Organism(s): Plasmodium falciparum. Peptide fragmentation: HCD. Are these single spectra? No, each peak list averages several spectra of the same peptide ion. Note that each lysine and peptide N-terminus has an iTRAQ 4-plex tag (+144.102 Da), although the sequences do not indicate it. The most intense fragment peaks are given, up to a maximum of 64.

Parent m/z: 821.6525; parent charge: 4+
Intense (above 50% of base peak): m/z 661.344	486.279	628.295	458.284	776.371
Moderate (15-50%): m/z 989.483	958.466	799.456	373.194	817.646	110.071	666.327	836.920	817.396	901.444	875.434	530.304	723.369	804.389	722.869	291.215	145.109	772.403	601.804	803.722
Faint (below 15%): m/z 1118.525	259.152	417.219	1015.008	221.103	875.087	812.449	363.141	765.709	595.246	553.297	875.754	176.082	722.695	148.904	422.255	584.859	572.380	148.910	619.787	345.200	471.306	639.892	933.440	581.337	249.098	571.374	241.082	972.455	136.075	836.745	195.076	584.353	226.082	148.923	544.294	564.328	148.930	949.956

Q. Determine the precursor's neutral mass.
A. It is 3282.581 Da, since (m/z − 1.00728) × 4 gives that value.

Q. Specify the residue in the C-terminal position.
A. R (arginine).

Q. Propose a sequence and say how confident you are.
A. NNIPQGYRDELVEENIHENVDMLQNR (0.99)

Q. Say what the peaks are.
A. 661.344: y5 | 486.279: b3 | 628.295: y10 2+ | 458.284: a3 | 776.371: y6 | 989.483: y8 | 958.466: b15 2+ | 373.194: b2 | 817.646: precursor-NH3 4+ 13C | 110.071: immonium H | 666.327: b10 2+ | 836.920: b13 2+ | 817.396: precursor-NH3 4+ | 901.444: b14 2+ | 875.434: y7 | 530.304: y4 | 723.369: b11 2+ 13C | 722.869: b11 2+ | 145.109: whole tag | 772.403: b12 2+ | 601.804: b9 2+ | 803.722: b19 3+ | 1118.525: y9 | 259.152: b1 | 417.219: y3 | 1015.008: b16 2+ | 875.087: b21 3+ | 765.709: b18 3+ | 722.695: b17 3+ | 619.787: y10-NH3 2+ | 345.200: a2 | 933.440: y23 3+ | 972.455: y8-NH3 | 136.075: immonium Y | 836.745: b20 3+ | 544.294: b8 2+ | 949.956: b15-NH3 2+